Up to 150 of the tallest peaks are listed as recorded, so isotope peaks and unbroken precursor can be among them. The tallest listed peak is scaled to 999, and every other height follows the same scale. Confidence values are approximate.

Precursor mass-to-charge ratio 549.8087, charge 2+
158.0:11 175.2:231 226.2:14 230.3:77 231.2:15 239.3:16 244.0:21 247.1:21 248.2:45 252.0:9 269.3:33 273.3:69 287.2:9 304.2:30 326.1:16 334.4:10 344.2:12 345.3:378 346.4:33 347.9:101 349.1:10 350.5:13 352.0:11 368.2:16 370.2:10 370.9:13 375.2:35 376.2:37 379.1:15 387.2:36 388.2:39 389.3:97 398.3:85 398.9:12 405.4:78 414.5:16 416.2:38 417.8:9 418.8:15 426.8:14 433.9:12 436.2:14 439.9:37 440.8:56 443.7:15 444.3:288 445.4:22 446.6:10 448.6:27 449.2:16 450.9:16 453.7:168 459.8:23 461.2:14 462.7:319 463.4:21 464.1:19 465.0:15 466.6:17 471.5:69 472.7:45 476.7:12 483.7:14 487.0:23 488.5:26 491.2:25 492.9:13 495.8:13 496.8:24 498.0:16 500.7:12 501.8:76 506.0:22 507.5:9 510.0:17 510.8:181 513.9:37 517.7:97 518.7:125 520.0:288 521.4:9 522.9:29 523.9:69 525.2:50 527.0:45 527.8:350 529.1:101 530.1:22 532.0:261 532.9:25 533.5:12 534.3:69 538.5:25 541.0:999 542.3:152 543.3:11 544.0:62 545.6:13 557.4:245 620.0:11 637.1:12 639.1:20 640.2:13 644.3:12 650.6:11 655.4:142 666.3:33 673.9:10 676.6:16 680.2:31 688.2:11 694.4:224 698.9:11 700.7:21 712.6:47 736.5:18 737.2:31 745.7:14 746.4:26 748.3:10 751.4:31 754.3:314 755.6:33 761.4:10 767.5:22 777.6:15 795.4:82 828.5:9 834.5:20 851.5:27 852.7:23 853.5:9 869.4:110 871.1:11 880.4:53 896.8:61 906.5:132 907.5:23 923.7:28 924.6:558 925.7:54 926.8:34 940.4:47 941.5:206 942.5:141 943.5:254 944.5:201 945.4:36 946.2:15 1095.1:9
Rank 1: [TMT6plex]-DVIHTER (99%)
Chemical formula: C44[13C]4H80N13[15N]O15
Error: -0.3 ppm
Matched intensity: 47%
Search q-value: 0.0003
Protein match: Cell division control protein 2 (PAPYR_7842, A0ABQ8UDE9)
Protein's organism: Paratrimastix pyriformis
What each peak is:
m/z 175.2: y1
m/z 304.2: y2
m/z 345.3: b1
m/z 347.9: b4++
m/z 387.2: y3-H2O
m/z 388.2: y3-NH3
m/z 398.3: b5++
m/z 405.4: y3
m/z 416.2: a2
m/z 444.3: b2
m/z 445.4: b2 isotope
m/z 462.7: b6++
m/z 525.2: y4-NH3
m/z 541.0: parent-H2O++
m/z 542.3: y4
m/z 543.3: y4 isotope
m/z 557.4: b3
m/z 655.4: y5
m/z 694.4: b4
m/z 754.3: y6
m/z 767.5: a5
m/z 795.4: b5
m/z 906.5: b6-H2O
m/z 907.5: b6-H2O isotope
m/z 924.6: b6
m/z 925.7: b6 isotope

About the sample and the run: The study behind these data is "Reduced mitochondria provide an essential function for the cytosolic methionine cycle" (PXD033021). Sample source (organism): Paratrimastix pyriformis. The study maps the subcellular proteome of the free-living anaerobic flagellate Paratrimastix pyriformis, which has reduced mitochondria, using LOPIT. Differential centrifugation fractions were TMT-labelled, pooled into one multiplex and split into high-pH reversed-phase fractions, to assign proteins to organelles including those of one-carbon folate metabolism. The sample: material: cells; tmt channels: differential centrifugation subcellular fractions (LOPIT). Enzyme: trypsin. Spectra were recorded on Orbitrap Fusion using CID fragmentation. Fragment masses are of low resolution, good to about 0.5 m/z.